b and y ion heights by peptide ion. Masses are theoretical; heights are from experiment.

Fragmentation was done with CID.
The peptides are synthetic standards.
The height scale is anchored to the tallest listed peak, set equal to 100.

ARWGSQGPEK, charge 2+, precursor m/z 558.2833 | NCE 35
mz 969.454 h 100 ann b9
mz 888.421 h 51 ann y8
mz 840.411 h 4 ann b8
mz 743.358 h 66 ann b7
mz 702.342 h 17 ann y7
mz 686.337 h 58 ann b6
mz 645.320 h 8 ann y6
mz 522.765 h 8 ann y9^2
mz 485.230 h 14 ann b9^2
mz 471.246 h 15 ann b4
mz 444.714 h 3 ann y8^2
mz 430.230 h 41 ann y4
mz 420.709 h 4 ann b8^2
mz 414.225 h 5 ann b3
mz 373.208 h 21 ann y3
mz 372.183 h 5 ann b7^2
mz 276.155 h 2 ann y2
mz 228.146 h 14 ann b2

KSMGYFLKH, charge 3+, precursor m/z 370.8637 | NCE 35
mz 827.412 h 2 ann b7
mz 764.409 h 5 ann y6
mz 567.260 h 5 ann b5
mz 544.324 h 8 ann y4
mz 491.744 h 100 ann y8^2
mz 448.228 h 10 ann y7^2
mz 404.196 h 2 ann b4
mz 397.256 h 13 ann y3
mz 382.708 h 4 ann y6^2
mz 357.668 h 1 ann b6^2
mz 354.197 h 2 ann y5^2
mz 284.172 h 4 ann y2
mz 272.666 h 9 ann y4^2
mz 199.132 h 4 ann y3^2
mz 156.077 h 17 ann y1

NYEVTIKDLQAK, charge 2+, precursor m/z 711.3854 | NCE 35
mz 1275.658 h 7 ann b11
mz 1204.621 h 8 ann b10
mz 1144.657 h 29 ann y10
mz 1076.562 h 5 ann b9
mz 1015.615 h 44 ann y9
mz 963.478 h 32 ann b8
mz 916.546 h 83 ann y8
mz 815.499 h 26 ann y7
mz 720.356 h 2 ann b6
mz 702.414 h 100 ann y6
mz 654.364 h 13 ann y11^2
mz 638.333 h 3 ann b11^2
mz 607.272 h 6 ann b5
mz 602.814 h 1 ann b10^2
mz 574.320 h 28 ann y5
mz 572.832 h 32 ann y10^2
mz 508.311 h 10 ann y9^2
mz 506.225 h 8 ann b4
mz 459.293 h 32 ann y4
mz 458.777 h 3 ann y8^2
mz 424.729 h 1 ann b7^2
mz 408.253 h 5 ann y7^2
mz 407.156 h 36 ann b3
mz 346.208 h 3 ann y3
mz 278.114 h 16 ann b2
mz 218.150 h 3 ann y2

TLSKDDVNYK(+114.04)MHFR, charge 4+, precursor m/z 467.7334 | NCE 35
mz 719.830 h 3 ann y10^2
mz 660.320 h 2 ann b6
mz 590.287 h 7 ann y4
mz 555.269 h 12 ann y7^2
mz 551.932 h 100 ann y12^3
mz 545.293 h 1 ann b5
mz 522.921 h 1 ann y11^3
mz 498.248 h 5 ann y6^2
mz 459.246 h 9 ann y3
mz 441.880 h 1 ann y9^3
mz 416.716 h 1 ann y5^2
mz 403.538 h 3 ann y8^3
mz 370.515 h 2 ann y7^3
mz 215.139 h 4 ann b2

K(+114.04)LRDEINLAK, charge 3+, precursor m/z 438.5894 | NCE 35
mz 983.527 h 3 ann b7
mz 869.484 h 5 ann b6
mz 802.430 h 4 ann y7
mz 756.400 h 9 ann b5
mz 687.404 h 14 ann y6
mz 627.357 h 4 ann b4
mz 584.328 h 39 ann b9^2
mz 558.361 h 35 ann y5
mz 548.809 h 40 ann b8^2
mz 536.311 h 54 ann y9^2
mz 512.330 h 4 ann b3
mz 492.267 h 36 ann b7^2
mz 479.769 h 100 ann y8^2
mz 445.277 h 64 ann y4
mz 401.719 h 4 ann y7^2
mz 378.704 h 33 ann b5^2
mz 356.229 h 16 ann b2
mz 331.234 h 15 ann y3
mz 314.182 h 22 ann b4^2
mz 279.684 h 5 ann y5^2
mz 256.669 h 13 ann b3^2
mz 223.142 h 2 ann y4^2
mz 218.150 h 15 ann y2
mz 147.113 h 17 ann y1

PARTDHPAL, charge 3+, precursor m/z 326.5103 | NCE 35
mz 678.332 h 1 ann b6
mz 541.273 h 5 ann b5
mz 440.735 h 6 ann y8^2
mz 423.714 h 100 ann b8^2
mz 388.196 h 15 ann b7^2
mz 339.670 h 90 ann b6^2
mz 300.192 h 35 ann y3
mz 271.140 h 3 ann b5^2
mz 203.139 h 1 ann y2
mz 169.097 h 8 ann b2
mz 132.102 h 19 ann y1